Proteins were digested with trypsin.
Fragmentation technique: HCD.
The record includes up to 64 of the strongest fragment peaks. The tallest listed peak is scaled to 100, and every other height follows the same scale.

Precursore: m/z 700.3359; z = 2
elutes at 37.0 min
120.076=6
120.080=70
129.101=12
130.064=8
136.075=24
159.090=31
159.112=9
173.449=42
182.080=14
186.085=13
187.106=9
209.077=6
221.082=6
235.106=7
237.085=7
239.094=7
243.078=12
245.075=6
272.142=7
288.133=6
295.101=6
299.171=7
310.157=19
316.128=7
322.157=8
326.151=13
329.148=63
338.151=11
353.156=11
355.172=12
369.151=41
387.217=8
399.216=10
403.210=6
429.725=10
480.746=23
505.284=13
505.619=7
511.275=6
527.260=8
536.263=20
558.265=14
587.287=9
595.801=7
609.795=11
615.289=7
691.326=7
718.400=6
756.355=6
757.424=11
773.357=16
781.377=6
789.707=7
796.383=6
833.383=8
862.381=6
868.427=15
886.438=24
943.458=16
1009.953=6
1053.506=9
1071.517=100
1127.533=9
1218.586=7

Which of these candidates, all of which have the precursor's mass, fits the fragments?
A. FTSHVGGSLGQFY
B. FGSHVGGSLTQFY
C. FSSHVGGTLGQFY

Answer: C, FSSHVGGTLGQFY. Counting the matched b and y ions gives 9 for A, 8 for B and 12 for C.

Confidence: 0.99
Explained peaks: 120.080 [imm. F]; 136.075 [imm. Y]; 182.080 [y1]; 186.085 [internal GQ]; 235.106 [b2]; 299.171 [internal LGQ]; 329.148 [y2]; 527.260 [b11-H2O^2]; 536.263 [b11^2]; 558.265 [b5]; 587.287 [a6]; 609.795 [b12^2]; 615.289 [b6]; 691.326 [prec-H2O^2]; 773.357 [b8]; 868.427 [b9-H2O]; 886.438 [b9]; 943.458 [b10]; 1053.506 [b11-H2O]; 1071.517 [b11]; 1218.586 [b12]